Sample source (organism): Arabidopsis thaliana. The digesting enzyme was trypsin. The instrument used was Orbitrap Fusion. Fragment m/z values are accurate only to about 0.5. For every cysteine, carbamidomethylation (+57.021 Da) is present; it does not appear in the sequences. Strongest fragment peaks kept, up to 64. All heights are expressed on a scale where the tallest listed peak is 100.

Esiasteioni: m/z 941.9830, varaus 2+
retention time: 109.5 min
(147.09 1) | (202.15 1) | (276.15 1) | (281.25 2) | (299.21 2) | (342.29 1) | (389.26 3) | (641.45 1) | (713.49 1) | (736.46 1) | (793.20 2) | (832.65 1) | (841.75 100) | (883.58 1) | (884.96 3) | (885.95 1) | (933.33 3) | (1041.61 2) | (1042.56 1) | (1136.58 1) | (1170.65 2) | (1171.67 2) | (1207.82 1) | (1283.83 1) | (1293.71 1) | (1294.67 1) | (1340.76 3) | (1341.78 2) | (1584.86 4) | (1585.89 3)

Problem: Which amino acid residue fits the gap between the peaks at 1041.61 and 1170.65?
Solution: Observed difference: 129.04. Matching residue: glutamate (E). Residue mass: 129.04.

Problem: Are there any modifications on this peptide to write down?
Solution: Modifications to report: none.

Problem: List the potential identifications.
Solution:
1. NSPPFGLESAFSFILEK (confidence 0.99)

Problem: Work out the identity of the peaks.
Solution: 147.09 -> y1, 276.15 -> y2, 389.26 -> y3, 736.46 -> y6, 883.58 -> y7, 1041.61 -> y9, 1170.65 -> y10, 1340.76 -> y12, 1584.86 -> y14, 793.20 -> y14(2+), 841.75 -> y15(2+), 884.96 -> y16(2+), 202.15 -> b2, 299.21 -> b3, 1042.56 -> y9 isotope, 1171.67 -> y10 isotope, 1341.78 -> y12 isotope, 1585.89 -> y14 isotope